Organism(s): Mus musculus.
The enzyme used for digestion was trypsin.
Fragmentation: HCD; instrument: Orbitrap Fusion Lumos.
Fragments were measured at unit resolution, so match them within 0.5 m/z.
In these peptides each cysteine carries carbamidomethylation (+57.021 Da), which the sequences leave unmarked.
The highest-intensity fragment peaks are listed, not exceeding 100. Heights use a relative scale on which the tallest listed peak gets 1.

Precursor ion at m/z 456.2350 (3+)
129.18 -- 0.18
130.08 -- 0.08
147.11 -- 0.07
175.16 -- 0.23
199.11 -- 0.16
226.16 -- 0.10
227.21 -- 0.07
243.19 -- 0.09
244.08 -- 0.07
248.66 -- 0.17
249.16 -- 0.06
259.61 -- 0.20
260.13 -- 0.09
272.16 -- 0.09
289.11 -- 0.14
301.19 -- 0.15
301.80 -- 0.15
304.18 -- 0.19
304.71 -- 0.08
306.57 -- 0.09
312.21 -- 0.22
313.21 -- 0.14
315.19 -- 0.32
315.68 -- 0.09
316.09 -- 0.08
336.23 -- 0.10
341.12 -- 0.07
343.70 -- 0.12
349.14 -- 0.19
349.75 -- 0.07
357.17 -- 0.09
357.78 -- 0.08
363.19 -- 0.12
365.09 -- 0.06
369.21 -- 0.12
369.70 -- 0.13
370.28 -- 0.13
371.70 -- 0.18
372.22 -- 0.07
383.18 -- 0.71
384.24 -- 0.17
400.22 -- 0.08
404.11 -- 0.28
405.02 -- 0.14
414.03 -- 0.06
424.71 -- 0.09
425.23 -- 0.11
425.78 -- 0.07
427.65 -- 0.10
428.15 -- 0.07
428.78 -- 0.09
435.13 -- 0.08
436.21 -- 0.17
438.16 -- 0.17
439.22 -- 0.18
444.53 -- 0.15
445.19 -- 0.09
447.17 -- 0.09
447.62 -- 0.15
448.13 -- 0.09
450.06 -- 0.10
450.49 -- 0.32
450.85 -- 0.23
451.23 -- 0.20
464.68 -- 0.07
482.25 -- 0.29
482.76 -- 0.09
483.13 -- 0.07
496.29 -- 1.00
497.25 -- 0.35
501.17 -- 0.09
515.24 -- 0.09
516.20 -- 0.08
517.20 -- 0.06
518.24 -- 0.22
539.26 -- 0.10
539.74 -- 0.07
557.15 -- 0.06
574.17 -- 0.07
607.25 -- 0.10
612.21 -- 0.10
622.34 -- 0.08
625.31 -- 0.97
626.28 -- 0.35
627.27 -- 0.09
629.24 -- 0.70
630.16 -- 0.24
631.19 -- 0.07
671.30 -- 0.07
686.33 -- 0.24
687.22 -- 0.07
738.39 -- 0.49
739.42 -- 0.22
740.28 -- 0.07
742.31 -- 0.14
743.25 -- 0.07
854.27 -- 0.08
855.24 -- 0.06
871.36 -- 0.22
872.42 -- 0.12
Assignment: CKDPQLEIAHR
Est. probability: 99%
Next best: none in contention
Monoisotopic mass: 1365.6823 Da
Precursor error: +0.6 ppm
Share of listed intensity explained: 51%
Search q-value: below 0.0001
Protein's organism: Mus musculus
Peak annotations:
175.16 → y1 +R
312.21 → y2 +H
383.18 → y3 +A
496.29 → y4 +I
625.31 → y5 +E
738.39 → y6 +L
369.70 → y6^2+
482.25 → y8^2+ +PQ
539.74 → y9^2+ +D
289.11 → b2 +CK
404.11 → b3 +D
501.17 → b4 +P
629.24 → b5 +Q
315.19 → b5^2+
742.31 → b6 +L
371.70 → b6^2+
871.36 → b7 +E
436.21 → b7^2+
450.49 → p-H2O^3+
384.24 → y3 isotope
497.25 → y4 isotope
626.28 → y5 isotope
630.16 → b5 isotope
739.42 → y6 isotope
743.25 → b6 isotope
872.42 → b7 isotope